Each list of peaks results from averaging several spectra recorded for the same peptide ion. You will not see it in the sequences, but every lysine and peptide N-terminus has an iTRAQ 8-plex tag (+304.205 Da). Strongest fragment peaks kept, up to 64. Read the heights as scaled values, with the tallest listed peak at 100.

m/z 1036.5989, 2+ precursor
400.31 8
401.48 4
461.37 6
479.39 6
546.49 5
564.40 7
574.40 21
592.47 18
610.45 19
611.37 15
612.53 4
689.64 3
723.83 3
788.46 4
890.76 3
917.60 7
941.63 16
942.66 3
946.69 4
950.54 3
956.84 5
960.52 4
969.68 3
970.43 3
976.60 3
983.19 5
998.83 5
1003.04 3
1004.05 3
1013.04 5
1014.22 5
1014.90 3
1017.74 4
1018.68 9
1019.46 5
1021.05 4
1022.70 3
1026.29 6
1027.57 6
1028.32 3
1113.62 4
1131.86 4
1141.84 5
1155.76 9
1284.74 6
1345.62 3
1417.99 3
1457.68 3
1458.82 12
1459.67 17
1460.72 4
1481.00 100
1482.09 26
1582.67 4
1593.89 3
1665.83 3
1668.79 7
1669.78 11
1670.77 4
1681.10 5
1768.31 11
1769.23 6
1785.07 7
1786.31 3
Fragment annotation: 941.63 (y8), 1155.76 (y10 +IT), 1284.74 (y11 +E), 1481.00 (y13 +PV), 1681.10 (y15 +SI), 479.39 (b2 +SS), 592.47 (b3 +I), 689.64 (b4 +P), 788.46 (b5 +V), 917.60 (b6 +E), 1131.86 (b8 +IT), 1785.07 (b14), 461.37 (b2-H2O), 574.40 (b3-H2O), 564.40 (a3), 942.66 (y8 13C), 1482.09 (y13 13C)
Shortlist:
#1 SSIPVEITPIIQSDLR - 99%
Molecular formula: C85[13C]7H158N23[15N]O29; Calculated monoisotopic mass: 2071.1832 Da; Bonds covered: 8 of 15; Protein match: Protein CDI (CDI, Q9XIP8); Residues: 48-63; Taxon: Arabidopsis thaliana; Order not fixed by the main ion series: I7-T8, P9-D14, L15-R16

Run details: Organism of origin: Arabidopsis thaliana. Fragmented using CID. The fragment scans are low resolution (about ±0.5 m/z).